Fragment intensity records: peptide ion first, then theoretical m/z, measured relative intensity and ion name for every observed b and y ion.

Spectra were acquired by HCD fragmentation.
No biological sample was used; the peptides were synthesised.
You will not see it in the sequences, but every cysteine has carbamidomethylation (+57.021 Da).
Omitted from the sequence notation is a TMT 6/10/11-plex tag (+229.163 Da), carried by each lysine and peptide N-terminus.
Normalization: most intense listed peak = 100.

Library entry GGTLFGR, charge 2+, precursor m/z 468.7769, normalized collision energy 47
> mz: 175.119 rel: 57 ion: y1
> mz: 232.140 rel: 13 ion: y2
> mz: 287.192 rel: 8 ion: b1
> mz: 344.213 rel: 19 ion: b2
> mz: 379.209 rel: 13 ion: y3
> mz: 445.261 rel: 100 ion: b3
> mz: 492.293 rel: 6 ion: y4
> mz: 558.345 rel: 30 ion: b4
> mz: 593.341 rel: 2 ion: y5
> mz: 650.362 rel: 4 ion: y6
> mz: 705.413 rel: 2 ion: b5

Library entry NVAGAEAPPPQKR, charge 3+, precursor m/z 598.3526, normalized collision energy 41
> mz: 175.119 rel: 48 ion: y1
> mz: 344.213 rel: 54 ion: b1
> mz: 379.248 rel: 6 ion: y4 2+
> mz: 427.774 rel: 24 ion: y5 2+
> mz: 443.282 rel: 37 ion: b2
> mz: 476.301 rel: 50 ion: y6 2+
> mz: 511.819 rel: 32 ion: y7 2+
> mz: 514.319 rel: 28 ion: b3
> mz: 532.377 rel: 4 ion: y2
> mz: 571.340 rel: 59 ion: b4
> mz: 640.370 rel: 7 ion: y10 2+
> mz: 642.377 rel: 56 ion: b5
> mz: 660.435 rel: 4 ion: y3
> mz: 675.888 rel: 8 ion: y11 2+
> mz: 757.488 rel: 25 ion: y4
> mz: 771.420 rel: 100 ion: b6
> mz: 842.457 rel: 50 ion: b7
> mz: 854.541 rel: 57 ion: y5
> mz: 951.594 rel: 58 ion: y6
> mz: 1022.631 rel: 16 ion: y7
> mz: 1151.673 rel: 8 ion: y8
> mz: 1279.732 rel: 13 ion: y10
> mz: 1350.769 rel: 9 ion: y11

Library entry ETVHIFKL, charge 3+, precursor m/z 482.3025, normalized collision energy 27
> mz: 132.102 rel: 1 ion: y1
> mz: 348.698 rel: 100 ion: b4 2+
> mz: 375.260 rel: 3 ion: y4 2+
> mz: 405.240 rel: 28 ion: b5 2+
> mz: 443.789 rel: 9 ion: y5 2+
> mz: 460.260 rel: 17 ion: b2
> mz: 478.774 rel: 8 ion: b6 2+
> mz: 489.360 rel: 26 ion: y2
> mz: 493.323 rel: 12 ion: y6 2+
> mz: 559.329 rel: 35 ion: b3
> mz: 636.428 rel: 60 ion: y3
> mz: 696.388 rel: 19 ion: b4
> mz: 749.512 rel: 20 ion: y4

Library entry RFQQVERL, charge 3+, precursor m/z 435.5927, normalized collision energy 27
> mz: 132.102 rel: 14 ion: y1
> mz: 288.203 rel: 29 ion: y2
> mz: 322.690 rel: 14 ion: y5 2+
> mz: 331.203 rel: 29 ion: b3 2+
> mz: 395.232 rel: 29 ion: b4 2+
> mz: 417.246 rel: 57 ion: y3
> mz: 444.766 rel: 43 ion: b5 2+
> mz: 509.288 rel: 86 ion: b6 2+
> mz: 516.314 rel: 100 ion: y4
> mz: 533.340 rel: 29 ion: b2
> mz: 644.373 rel: 57 ion: y5
> mz: 772.431 rel: 14 ion: y6

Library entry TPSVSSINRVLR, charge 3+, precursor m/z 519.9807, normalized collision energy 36
> mz: 175.119 rel: 55 ion: y1
> mz: 272.190 rel: 2 ion: y4 2+
> mz: 288.203 rel: 6 ion: y2
> mz: 329.211 rel: 2 ion: y5 2+
> mz: 331.218 rel: 28 ion: b1
> mz: 387.271 rel: 9 ion: y3
> mz: 429.269 rel: 3 ion: y7 2+
> mz: 472.785 rel: 3 ion: y8 2+
> mz: 515.303 rel: 44 ion: b3
> mz: 522.320 rel: 3 ion: y9 2+
> mz: 565.836 rel: 4 ion: y10 2+
> mz: 586.335 rel: 18 ion: b9 2+
> mz: 614.371 rel: 100 ion: b4
> mz: 635.869 rel: 15 ion: b10 2+
> mz: 657.415 rel: 3 ion: y5
> mz: 692.411 rel: 31 ion: b11 2+
> mz: 701.403 rel: 70 ion: b5
> mz: 788.435 rel: 18 ion: b6
> mz: 857.532 rel: 2 ion: y7
> mz: 901.519 rel: 3 ion: b7
> mz: 944.564 rel: 4 ion: y8
> mz: 1015.562 rel: 2 ion: b8
> mz: 1130.664 rel: 1 ion: y10
> mz: 1227.717 rel: 3 ion: y11

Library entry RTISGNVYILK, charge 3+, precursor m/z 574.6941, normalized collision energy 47
> mz: 193.639 rel: 6 ion: b1 2+
> mz: 244.163 rel: 6 ion: b2 2+
> mz: 372.732 rel: 14 ion: b5 2+
> mz: 376.276 rel: 100 ion: y1
> mz: 386.271 rel: 11 ion: b1
> mz: 429.753 rel: 72 ion: b6 2+
> mz: 479.288 rel: 9 ion: b7 2+
> mz: 489.360 rel: 93 ion: y2
> mz: 560.819 rel: 3 ion: b8 2+
> mz: 602.444 rel: 32 ion: y3
> mz: 687.435 rel: 3 ion: b4
> mz: 744.457 rel: 11 ion: b5
> mz: 765.507 rel: 14 ion: y4
> mz: 858.500 rel: 66 ion: b6
> mz: 957.568 rel: 9 ion: b7
> mz: 1120.631 rel: 4 ion: b8